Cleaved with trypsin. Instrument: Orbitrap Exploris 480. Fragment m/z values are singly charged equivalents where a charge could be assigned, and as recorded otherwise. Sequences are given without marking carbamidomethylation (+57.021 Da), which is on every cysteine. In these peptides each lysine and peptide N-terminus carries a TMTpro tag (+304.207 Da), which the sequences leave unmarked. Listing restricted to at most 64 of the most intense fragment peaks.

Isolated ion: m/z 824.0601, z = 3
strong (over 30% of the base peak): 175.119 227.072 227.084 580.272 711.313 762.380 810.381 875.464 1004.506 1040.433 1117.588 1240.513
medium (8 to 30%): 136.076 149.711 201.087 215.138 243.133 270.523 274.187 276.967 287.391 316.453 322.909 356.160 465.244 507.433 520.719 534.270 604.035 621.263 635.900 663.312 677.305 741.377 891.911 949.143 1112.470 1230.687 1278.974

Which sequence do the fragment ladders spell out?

Given a precursor m/z of 824.0601 and a charge of 3+, the neutral mass equals 2469.158 Da.

Reading from the C-terminal end, the y series starts at water plus a proton (19.018):
y1 175.119: +156.101 = R
y2 274.187: +99.068 = V
y4 534.270: +260.083 = possibly E + M (order not shown)
y5 663.312: +129.042 = E
y6 762.380: +99.068 = V
y7 875.464: +113.084 = L/I
y8 1004.506: +129.042 = E
y9 1117.588: +113.082 = L/I
From the final y ion to the full peptide (MH+): 1352.58 = an unread stretch

Take a proton (1.007) as the start and read the b series from the N-terminus:
b1 465.244: +464.237 = C(+57.02) with the terminal +304.21
b2 580.272: +115.028 = D
b3 711.313: +131.041 = M
b4 810.381: +99.068 = V
b6 1040.433: +230.052 = a mass that would fit D + D
b8 1240.513: +200.080 = possibly A + E (order not shown)

Between the cleavages of b 1240.513 and y 1117.588, by the precursor mass: 113.07 = L/I

These steps get as far as CDMV<gap 230.052><gap 200.080>LLELVE<gap 260.083>VR, leaving the gaps open. Read L as L or I.

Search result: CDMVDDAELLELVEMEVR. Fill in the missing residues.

230.052 = DD (calculated 230.054)
200.080 = AE (calculated 200.080)
260.083 = ME (calculated 260.083)
Total: 2469.176 Da calculated, 2469.158 Da from the precursor.

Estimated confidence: 90%
Peak labels:
175.12 y1
201.09 internal-AE
215.14 internal-EL-CO
243.13 internal-EL
274.19 y2
465.24 b1
534.27 y4
580.27 b2
663.31 y5
711.31 b3
762.38 y6
810.38 b4
875.46 y7
1004.51 y8
1040.43 b6
1117.59 y9
1240.51 b8